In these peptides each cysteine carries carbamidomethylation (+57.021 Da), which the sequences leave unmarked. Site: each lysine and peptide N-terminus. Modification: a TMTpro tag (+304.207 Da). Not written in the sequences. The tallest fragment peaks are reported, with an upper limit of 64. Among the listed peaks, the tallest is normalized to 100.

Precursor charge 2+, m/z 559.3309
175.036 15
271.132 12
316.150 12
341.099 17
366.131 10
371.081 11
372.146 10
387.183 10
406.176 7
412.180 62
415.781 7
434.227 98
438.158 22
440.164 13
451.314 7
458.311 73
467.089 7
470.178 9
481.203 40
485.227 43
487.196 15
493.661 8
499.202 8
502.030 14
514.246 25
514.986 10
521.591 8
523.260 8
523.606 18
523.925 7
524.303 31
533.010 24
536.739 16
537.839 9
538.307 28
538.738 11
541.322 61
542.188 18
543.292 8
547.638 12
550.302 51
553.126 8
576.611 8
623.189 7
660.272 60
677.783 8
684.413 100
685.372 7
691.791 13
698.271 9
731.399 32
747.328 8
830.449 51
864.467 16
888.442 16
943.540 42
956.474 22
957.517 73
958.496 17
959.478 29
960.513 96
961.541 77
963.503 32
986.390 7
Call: EPEAVLR 99%
Formula: C43[13C]7H85N11[15N]2O15 | Error: +0.8 ppm | Backbone bonds with an ion: 5 of 6 | Protein match: Phytoene synthase (KY5_7134, A0A291QKQ7) | Order not shown by the fragments: P2-E3
Matched peaks: {"458.311": "y4", "684.413": "y6", "731.399": "b4", "830.449": "b5", "943.540": "b6"}

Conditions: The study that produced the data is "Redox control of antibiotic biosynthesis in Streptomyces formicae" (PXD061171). This sample is of Streptomyces formicae origin. The sample: material: whole-cell biomass; medium: SFM agar; time: 5 days growth. Enzymatic digestion was performed using trypsin. Acquisition details: instrument Orbitrap Eclipse, fragmentation CID.